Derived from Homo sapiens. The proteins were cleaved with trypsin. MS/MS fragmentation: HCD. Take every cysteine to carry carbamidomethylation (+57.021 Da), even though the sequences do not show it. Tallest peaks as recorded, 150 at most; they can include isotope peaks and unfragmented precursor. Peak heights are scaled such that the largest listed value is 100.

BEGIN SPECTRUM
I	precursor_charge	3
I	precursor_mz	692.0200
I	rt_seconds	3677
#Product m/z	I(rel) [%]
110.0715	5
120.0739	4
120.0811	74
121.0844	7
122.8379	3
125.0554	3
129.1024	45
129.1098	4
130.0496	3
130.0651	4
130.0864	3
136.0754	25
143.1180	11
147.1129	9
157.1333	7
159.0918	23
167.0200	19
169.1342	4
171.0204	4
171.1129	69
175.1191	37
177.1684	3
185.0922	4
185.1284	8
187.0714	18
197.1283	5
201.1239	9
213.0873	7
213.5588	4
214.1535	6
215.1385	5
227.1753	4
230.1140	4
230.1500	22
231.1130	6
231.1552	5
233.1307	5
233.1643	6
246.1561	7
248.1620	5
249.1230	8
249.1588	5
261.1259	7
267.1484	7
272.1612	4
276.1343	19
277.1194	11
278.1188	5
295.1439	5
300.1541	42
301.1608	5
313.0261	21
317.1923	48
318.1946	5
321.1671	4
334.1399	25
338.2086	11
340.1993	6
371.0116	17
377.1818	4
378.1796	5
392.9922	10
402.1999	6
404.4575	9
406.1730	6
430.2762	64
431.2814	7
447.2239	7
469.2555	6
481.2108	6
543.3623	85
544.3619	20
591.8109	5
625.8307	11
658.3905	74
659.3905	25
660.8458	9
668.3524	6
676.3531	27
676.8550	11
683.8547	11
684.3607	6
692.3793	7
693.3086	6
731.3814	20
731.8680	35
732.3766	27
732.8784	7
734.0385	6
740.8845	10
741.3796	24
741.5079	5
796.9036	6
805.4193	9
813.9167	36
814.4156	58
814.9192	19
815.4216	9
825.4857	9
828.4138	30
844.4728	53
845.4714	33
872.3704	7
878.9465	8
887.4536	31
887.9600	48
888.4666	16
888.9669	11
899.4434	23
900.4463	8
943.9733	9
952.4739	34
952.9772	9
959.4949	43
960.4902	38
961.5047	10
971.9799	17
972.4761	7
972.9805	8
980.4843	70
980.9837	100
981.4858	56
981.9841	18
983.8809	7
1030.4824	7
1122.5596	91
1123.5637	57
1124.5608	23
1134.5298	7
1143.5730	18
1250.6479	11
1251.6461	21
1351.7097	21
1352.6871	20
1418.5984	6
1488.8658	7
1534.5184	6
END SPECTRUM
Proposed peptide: LGEFFQTKYDWDLLAAR with an M+1 precursor [90%]
PTMs: none
Elemental formula: C98H141N23O27
Calculated monoisotopic mass: 2072.0367 Da
Share of listed intensity explained: 73%
Observed mass: 2073.038 Da (M+1 peak)
Explained peaks:
| m/z | ion |
|---|---|
| 120.08 | Imm-F |
| 121.08 | Imm-F+i |
| 136.08 | Imm-Y |
| 143.12 | a2 |
| 157.13 | internal LA-CO |
| 159.09 | Imm-W |
| 171.11 | b2 |
| 175.12 | y1 |
| 185.13 | internal LA |
| 187.07 | internal GE |
| 227.18 | internal LL |
| 230.11 | internal QT |
| 230.15 | internal TK |
| 231.16 | internal TK+i |
| 246.16 | y2 |
| 249.12 | internal EF-CO |
| 267.15 | internal FF-CO |
| 272.16 | a3 |
| 276.13 | internal FQ |
| 277.12 | internal EF |
| 295.14 | internal FF |
| 300.15 | b3 |
| 301.16 | b3+i |
| 317.19 | y3 |
| 318.19 | y3+i |
| 334.14 | internal GEF |
| 377.18 | internal FQT |
| 430.28 | y4 |
| 431.28 | y4+i |
| 447.22 | b4 |
| 481.21 | internal GEFF |
| 543.36 | y5 |
| 544.36 | y5+i |
| 625.83 | y10^2 |
| 658.39 | y6 |
| 659.39 | y6+i |
| 676.35 | y11^2 |
| 676.86 | y11^2+i |
| 731.38 | y12-H2O^2 |
| 731.87 | y12-NH3^2 |
| 813.92 | y13^2 |
| 814.42 | y13^2+i |
| 814.92 | y13^2+2i |
| 815.42 | y13^2+3i |
| 844.47 | y7 |
| 845.47 | y7+i |
| 887.45 | y14^2 |
| 887.96 | y14^2+i |
| 888.47 | y14^2+2i |
| 888.97 | y14^2+3i |
| 959.49 | y8 |
| 960.49 | y8+i |
| 971.98 | y16-NH3^2 |
| 972.48 | y16-NH3^2+i |
| 972.98 | y16-NH3^2+2i |
| 980.48 | y16^2 |
| 980.98 | y16^2+i |
| 981.49 | y16^2+2i |
| 981.98 | y16^2+3i |
| 1122.56 | y9 |
| 1123.56 | y9+i |
| 1124.56 | y9+2i |
| 1250.65 | y10 |
| 1251.65 | y10+i |
| 1351.71 | y11 |